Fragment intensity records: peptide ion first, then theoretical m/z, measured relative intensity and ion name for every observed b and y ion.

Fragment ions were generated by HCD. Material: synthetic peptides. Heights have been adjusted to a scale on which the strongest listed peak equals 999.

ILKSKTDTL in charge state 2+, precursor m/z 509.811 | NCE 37
132.1019	141	y1
227.1754	141	b2
233.1496	174	y2
348.1765	12	y3
393.7396	12	b7^2
396.7267	159	y7^2
442.3024	35	b4
444.2635	39	b8^2
449.2242	32	y4
453.2687	119	y8^2
577.3192	192	y5
664.3512	662	y6
786.4720	39	b7
792.4462	999	y7
887.5197	92	b8
905.5302	288	y8

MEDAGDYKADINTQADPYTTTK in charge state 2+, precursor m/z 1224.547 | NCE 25
147.1128	29	y1
248.1605	46	y2
261.0904	23	b2
349.2082	66	y3
450.2558	88	y4
619.2028	140	b6
710.3719	999	y6
782.2662	85	b7
825.3989	113	y7
896.4360	87	y8
910.3611	63	b8
915.4494	241	y16^2
972.9629	25	y17^2
981.3982	105	b9
1001.4736	68	y18^2
1024.4945	29	y9
1036.9922	188	y19^2
1050.4468	21	b19^2
1094.5056	75	y20^2
1096.4252	119	b10
1125.5422	54	y10
1151.4944	30	b21^2
1209.5093	111	b11
1239.5852	129	y11
1352.6692	90	y12
1424.5999	26	b13
1467.6962	89	y13
1538.7333	135	y14
1552.6584	38	b14
1623.6956	45	b15
1666.8282	26	y15
1738.7224	423	b16
1829.8916	67	y16

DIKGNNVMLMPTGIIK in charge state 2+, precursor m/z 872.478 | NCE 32
147.1128	285	y1
229.1183	90	b2
260.1969	327	y2
414.2347	142	b4
430.3024	96	y4
528.2776	56	b5
531.3501	55	y5
628.4028	999	y6
642.3206	71	b6
741.3890	161	b7
758.4229	545	y14^2
759.4433	365	y7
814.9650	83	y15^2
985.5135	89	b9
1003.5679	494	y9
1102.6362	196	y10
1116.5540	329	b10
1216.6792	107	y11
1314.6544	102	b12
1371.6759	69	b13
1387.7437	394	y13

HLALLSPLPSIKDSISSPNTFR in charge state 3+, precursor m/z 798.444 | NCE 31
175.1190	431	y1
251.1503	999	b2
322.1874	283	y2
435.2714	247	b4
548.3555	272	b5
626.3200	302	y11^2
634.3307	238	y5
635.3875	247	b6
721.3628	216	y6
774.9045	615	y14^2
808.3948	584	y7
845.5244	250	b8
879.9729	369	y16^2
921.4789	179	y8
923.4889	493	y17^2
980.0309	350	y18^2
1008.5109	299	y9
1072.0916	696	y20^2
1123.5378	514	y10
1251.6328	328	y11
1548.8016	236	y14

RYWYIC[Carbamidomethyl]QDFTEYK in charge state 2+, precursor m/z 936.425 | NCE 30
147.1128	479	y1
310.1761	999	y2
320.1717	89	b2
439.2187	225	y3
506.2510	155	b3
540.2664	361	y4
593.2609	195	b8^2
669.3143	312	b4
687.3348	396	y5
782.3984	643	b5
802.3618	102	y6
930.4203	81	y7
942.4291	201	b6
1070.4877	168	b7
1185.5146	996	b8
1332.5830	262	b9
1562.6732	783	b11
1725.7366	238	b12

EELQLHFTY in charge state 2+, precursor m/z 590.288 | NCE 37
182.0812	999	y1
259.0925	803	b2
283.1288	360	y2
284.1317	29	y4^2
372.1765	74	b3
430.1973	73	y3
500.2351	48	b4
567.2562	572	y4
613.3192	43	b5
680.3402	170	y5
750.3781	97	b6
808.3988	113	y6
897.4465	23	b7
921.4828	109	y7
998.4942	10	b8
1050.5255	12	y8

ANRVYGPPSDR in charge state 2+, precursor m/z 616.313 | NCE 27
175.1190	982	y1
186.0873	24	b2
286.1454	24	y5^2
342.1884	211	b3
441.2568	118	b4
523.7725	91	y9^2
571.2834	204	y5
580.7940	37	y10^2
604.3202	204	b5
628.3049	331	y6
661.3416	228	b6
758.3944	27	b7
791.3682	382	y7
890.4366	331	y8
1057.5061	999	b10

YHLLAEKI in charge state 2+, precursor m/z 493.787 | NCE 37
132.1019	204	y1
260.1969	228	y2
301.1295	999	b2
389.2395	70	y3
412.2554	54	y7^2
414.2136	487	b3
460.2766	97	y4
527.2977	94	b4
573.3607	122	y5
598.3348	99	b5
686.4447	85	y6
727.3774	50	b6

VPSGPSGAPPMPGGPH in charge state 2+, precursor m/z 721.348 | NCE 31
156.0768	62	y1
197.1284	94	b2
253.1295	147	y2
284.1605	47	b3
310.1510	37	y3
341.1819	82	b4
367.1725	31	y4
395.1892	40	y8^2
438.2347	8	b5
464.2252	586	y5
525.2667	24	b6
551.2609	78	y12^2
579.7717	60	y13^2
582.2882	39	b7
595.2657	35	y6
623.2877	20	y14^2
653.3253	318	b8
671.8141	605	y15^2
692.3185	83	y7
750.3781	16	b9
789.3712	999	y8
860.4083	58	y9
917.4298	81	y10
978.4713	146	b11
1004.4619	39	y11
1101.5146	99	y12
1158.5360	67	y13
1189.5670	47	b14
1245.5681	128	y14